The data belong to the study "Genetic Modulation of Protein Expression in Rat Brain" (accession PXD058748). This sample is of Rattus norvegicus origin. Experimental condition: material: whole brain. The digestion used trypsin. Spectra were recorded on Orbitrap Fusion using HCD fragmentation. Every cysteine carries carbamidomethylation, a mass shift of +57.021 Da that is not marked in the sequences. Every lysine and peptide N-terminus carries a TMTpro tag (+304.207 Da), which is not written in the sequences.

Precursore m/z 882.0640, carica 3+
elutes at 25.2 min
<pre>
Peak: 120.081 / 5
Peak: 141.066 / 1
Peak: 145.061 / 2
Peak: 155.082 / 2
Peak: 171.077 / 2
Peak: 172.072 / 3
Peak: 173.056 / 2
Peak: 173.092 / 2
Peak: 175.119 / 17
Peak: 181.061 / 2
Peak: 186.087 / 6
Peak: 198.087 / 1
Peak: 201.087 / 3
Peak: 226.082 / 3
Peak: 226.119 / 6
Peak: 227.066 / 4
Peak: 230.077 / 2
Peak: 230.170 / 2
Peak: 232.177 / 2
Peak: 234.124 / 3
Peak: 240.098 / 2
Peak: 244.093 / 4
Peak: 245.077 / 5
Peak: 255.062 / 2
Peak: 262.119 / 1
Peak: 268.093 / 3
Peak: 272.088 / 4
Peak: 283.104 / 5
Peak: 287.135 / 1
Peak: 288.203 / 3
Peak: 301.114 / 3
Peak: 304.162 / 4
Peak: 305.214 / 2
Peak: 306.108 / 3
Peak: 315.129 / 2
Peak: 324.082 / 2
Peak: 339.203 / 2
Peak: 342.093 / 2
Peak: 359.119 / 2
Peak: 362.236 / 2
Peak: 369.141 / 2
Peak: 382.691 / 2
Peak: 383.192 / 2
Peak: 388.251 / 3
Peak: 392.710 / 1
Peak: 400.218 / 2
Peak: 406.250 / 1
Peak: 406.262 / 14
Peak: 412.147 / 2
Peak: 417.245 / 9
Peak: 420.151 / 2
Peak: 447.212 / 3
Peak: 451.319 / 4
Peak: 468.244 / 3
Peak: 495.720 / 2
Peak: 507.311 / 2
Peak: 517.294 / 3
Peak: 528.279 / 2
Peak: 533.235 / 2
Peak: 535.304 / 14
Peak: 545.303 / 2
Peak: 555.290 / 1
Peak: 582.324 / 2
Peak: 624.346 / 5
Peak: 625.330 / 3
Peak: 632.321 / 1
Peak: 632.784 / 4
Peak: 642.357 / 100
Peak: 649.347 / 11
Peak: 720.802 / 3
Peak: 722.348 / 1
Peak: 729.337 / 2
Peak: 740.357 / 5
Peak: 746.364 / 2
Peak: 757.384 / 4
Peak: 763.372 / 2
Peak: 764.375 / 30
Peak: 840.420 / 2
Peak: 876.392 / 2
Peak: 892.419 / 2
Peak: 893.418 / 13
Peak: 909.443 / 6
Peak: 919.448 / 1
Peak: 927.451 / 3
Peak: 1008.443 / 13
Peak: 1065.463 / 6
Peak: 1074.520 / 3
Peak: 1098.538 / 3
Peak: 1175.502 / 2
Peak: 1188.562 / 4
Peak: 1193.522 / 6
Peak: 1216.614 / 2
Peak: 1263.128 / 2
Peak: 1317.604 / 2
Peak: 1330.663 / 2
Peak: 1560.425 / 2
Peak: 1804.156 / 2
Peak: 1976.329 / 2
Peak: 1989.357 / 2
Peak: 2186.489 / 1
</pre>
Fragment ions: y(1) +R 175.119 | y(2) +E 304.162 | y(3) +L 417.245 | y(4) +Q 545.303 | y(5) +P 642.357 | y(6) +D 757.384 | y(15)^2 876.392 | b(1) +T 406.262 | b(2) +E 535.304 | b(3) +N 649.347 | b(4) +D 764.375 | b(5) +E 893.418 | y(2)-NH3 287.135 | y(3)-NH3 400.218 | y(4)-NH3 528.279 | y(5)-H2O 624.346 | y(5)-NH3 625.330 | y(6)-NH3 740.357 | y(7)-CH4SO 840.420 | y(8)-CH4SO 927.451 | y(9)-CH4SO 1074.520 | y(10)-CH4SO 1188.562 | y(11)-CH4SO 1317.604 | b(2)-H2O 517.294 | b(3)-NH3 632.321 | b(4)-H2O 746.364 | a(2) 507.311 | int(NG) 172.072 | int(AE-CO) 173.092 | int(GQ) 186.087 | int(AE) 201.087 | int(EN-H2O) 226.082 | int(PQ) 226.119 | int(DE-H2O) 227.066 | int(ND) 230.077 | int(NF-CO) 234.124 | int(EN) 244.093 | int(DE) 245.077 | int(NF) 262.119 | int(ENG-H2O) 283.104 | int(ENG) 301.114 | int(AEN) 315.129 | int(PQL) 339.203 | int(END) 359.119 | int(PQLE) 468.244 | imm F 120.081 | whole tag 305.214
Hits:
1) TENDENGQAENFSM[+15.9949]DPQLER 0.99
Chemical formula: C101[13C]7H167N29[15N]2O44S; Intensity explained: 71%; Species: Rattus norvegicus; Precursor neutral mass: 2643.170 Da; Residues the ladder does not order: N6-M14